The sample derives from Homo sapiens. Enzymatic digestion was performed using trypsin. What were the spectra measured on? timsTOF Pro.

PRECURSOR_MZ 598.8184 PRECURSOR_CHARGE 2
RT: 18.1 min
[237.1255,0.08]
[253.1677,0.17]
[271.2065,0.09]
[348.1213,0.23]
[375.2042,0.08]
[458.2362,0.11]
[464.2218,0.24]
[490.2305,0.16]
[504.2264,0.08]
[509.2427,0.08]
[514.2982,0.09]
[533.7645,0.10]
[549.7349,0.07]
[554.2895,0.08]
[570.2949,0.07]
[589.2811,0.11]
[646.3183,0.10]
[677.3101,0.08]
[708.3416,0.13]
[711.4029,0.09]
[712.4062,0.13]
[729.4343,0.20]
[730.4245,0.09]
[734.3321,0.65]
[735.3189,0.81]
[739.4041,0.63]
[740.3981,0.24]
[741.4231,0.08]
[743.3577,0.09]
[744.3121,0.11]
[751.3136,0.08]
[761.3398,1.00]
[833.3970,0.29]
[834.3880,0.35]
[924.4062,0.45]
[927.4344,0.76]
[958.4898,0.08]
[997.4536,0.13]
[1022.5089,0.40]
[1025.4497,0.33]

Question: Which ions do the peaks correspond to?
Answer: 458.2362 -> y4; 589.2811 -> y5 +M; 743.3577 -> y7 +GP; 927.4344 -> y9 +PS; 464.2218 -> y9²⁺; 1022.5089 -> b10; 533.7645 -> y10-NH3²⁺; 253.1677 -> b2-NH3

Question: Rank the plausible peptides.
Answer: LRPSGPMPADR (very high)